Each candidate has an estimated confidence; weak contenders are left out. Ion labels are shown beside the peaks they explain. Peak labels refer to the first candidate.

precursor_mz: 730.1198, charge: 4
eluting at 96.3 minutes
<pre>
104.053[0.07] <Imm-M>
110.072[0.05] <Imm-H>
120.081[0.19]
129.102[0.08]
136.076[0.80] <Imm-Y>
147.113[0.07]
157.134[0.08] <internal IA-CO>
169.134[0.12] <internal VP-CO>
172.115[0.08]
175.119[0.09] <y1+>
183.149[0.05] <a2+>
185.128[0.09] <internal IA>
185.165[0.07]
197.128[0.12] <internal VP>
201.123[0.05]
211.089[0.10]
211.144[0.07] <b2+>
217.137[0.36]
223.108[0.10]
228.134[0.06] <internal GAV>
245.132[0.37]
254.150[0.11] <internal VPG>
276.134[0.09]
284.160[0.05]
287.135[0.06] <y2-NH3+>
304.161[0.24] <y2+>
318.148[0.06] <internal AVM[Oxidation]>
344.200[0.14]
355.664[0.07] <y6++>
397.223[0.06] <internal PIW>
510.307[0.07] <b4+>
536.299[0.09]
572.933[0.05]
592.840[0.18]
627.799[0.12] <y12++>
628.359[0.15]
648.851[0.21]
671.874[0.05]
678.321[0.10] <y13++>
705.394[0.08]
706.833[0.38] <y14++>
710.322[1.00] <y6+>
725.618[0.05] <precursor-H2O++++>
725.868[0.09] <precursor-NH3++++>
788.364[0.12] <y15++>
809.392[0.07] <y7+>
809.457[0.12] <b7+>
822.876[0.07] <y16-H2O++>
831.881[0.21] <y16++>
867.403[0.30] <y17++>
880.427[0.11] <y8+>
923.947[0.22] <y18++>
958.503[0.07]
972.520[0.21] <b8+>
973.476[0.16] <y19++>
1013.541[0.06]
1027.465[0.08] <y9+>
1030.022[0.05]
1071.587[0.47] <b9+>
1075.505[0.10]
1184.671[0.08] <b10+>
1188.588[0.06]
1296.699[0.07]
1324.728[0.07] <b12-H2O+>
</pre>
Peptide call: LPIWIADYVLASYGTGAVM[Oxidation]AVPGHDER
Match probability: 98%
Close rivals: none found
Modifications: oxidation on M19
Precursor mass error: +0.7 ppm
Intensity explained: 68%
Bond coverage: 17 of 26
Residues whose order the peaks leave open: L1-P2, I3-W4, I5-D7, G16-V18, P22-D25

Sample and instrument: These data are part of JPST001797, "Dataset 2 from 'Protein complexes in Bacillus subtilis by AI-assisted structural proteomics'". The analysed material came from Bacillus subtilis subsp. subtilis str. 168. Experimental condition: strain: 168; material: cell debris (insoluble fraction); treatment: in-cell crosslinking with DSSO; fraction: SCX 5, SEC 7. The digestion used trypsin. Measured on Q Exactive HF.